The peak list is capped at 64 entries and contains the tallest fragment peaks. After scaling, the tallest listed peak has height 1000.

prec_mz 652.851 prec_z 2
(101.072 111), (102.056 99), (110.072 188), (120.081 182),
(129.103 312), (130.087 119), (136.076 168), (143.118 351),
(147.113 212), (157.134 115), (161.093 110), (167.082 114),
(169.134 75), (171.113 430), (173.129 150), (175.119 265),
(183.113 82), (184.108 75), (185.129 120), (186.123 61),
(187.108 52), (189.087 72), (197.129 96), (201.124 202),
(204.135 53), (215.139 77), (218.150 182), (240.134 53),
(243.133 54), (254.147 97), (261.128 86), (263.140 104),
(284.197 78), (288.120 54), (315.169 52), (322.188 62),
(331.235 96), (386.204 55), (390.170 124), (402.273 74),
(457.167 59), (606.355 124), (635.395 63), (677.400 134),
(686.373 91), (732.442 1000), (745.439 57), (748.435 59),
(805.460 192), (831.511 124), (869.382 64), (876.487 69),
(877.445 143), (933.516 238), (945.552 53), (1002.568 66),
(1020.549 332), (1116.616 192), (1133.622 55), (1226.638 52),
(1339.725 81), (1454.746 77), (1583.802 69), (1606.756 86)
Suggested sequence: TSGGGNVPTLVFR [very high]
Chemical formula: C57H93N17O18; Monoisotopic mass: 1303.6884 Da; Protein match: Glutathione-binding protein GsiB (gsiB, A0ABY3Z012); Protein positions: 71-83; Taxon: Streptomyces rimosus; Termini: one end was not made by the enzyme; Residues the ladder does not order: T1-S2, T9-V11
Labelled peaks:
(101.072 111) "unassigned", (102.056 99) "unassigned", (110.072 188) "unassigned", (120.081 182) "immonium F",
(129.103 312) "unassigned", (130.087 119) "unassigned", (136.076 168) "unassigned", (143.118 351) "unassigned",
(147.113 212) "unassigned", (157.134 115) "unassigned", (161.093 110) "a2", (167.082 114) "unassigned",
(169.134 75) "unassigned", (171.113 430) "unassigned", (173.129 150) "unassigned", (175.119 265) "y1",
(183.113 82) "unassigned", (184.108 75) "unassigned", (185.129 120) "unassigned", (186.123 61) "unassigned",
(187.108 52) "unassigned", (189.087 72) "b2", (197.129 96) "unassigned", (201.124 202) "unassigned",
(204.135 53) "unassigned", (215.139 77) "unassigned", (218.150 182) "unassigned", (240.134 53) "unassigned",
(243.133 54) "unassigned", (254.147 97) "unassigned", (261.128 86) "unassigned", (263.140 104) "unassigned",
(284.197 78) "unassigned", (288.120 54) "unassigned", (315.169 52) "unassigned", (322.188 62) "y2",
(331.235 96) "unassigned", (386.204 55) "unassigned", (390.170 124) "unassigned", (402.273 74) "unassigned",
(457.167 59) "b6-NH3", (606.355 124) "unassigned", (635.395 63) "y5", (677.400 134) "unassigned",
(686.373 91) "unassigned", (732.442 1000) "y6", (745.439 57) "unassigned", (748.435 59) "unassigned",
(805.460 192) "unassigned", (831.511 124) "y7", (869.382 64) "unassigned", (876.487 69) "unassigned",
(877.445 143) "unassigned", (933.516 238) "unassigned", (945.552 53) "y8", (1002.568 66) "y9",
(1020.549 332) "unassigned", (1116.616 192) "y11", (1133.622 55) "unassigned", (1226.638 52) "unassigned",
(1339.725 81) "unassigned", (1454.746 77) "unassigned", (1583.802 69) "unassigned", (1606.756 86) "unassigned"

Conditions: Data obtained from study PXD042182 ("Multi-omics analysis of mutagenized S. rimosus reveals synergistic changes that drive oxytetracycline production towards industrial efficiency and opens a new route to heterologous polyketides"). The sample was obtained from Streptomyces rimosus subsp. rimosus. Cleavage enzyme: trypsin. Recorded on Q Exactive HF. Note that fragments of known charge are reported as if singly charged.